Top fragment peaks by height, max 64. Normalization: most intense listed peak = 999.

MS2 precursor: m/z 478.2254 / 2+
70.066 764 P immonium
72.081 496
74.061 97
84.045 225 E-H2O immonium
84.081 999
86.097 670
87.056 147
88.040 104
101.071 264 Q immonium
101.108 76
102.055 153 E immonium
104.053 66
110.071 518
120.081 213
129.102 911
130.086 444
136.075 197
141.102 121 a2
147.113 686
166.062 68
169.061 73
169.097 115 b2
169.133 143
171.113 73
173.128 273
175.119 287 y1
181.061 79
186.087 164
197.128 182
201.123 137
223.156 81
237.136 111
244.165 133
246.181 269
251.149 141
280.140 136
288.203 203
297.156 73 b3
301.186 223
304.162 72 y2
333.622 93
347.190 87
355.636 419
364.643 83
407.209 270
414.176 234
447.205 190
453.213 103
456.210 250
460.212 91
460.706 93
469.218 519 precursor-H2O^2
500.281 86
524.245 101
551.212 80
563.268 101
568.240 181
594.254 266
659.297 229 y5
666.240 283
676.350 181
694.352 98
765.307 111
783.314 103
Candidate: PAQPEEER
ID confidence: 30%
Alternative assignments: none found
Neutral mass: 954.436 Da

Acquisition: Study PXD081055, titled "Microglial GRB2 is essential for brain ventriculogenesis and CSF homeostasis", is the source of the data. Biological source: Mus musculus. Sample conditions: material: whole brain; genotype: wild type (Grb2 fl/fl control). Proteins were proteolysed with trypsin. Mass spectrometer Q Exactive Plus, fragmentation HCD.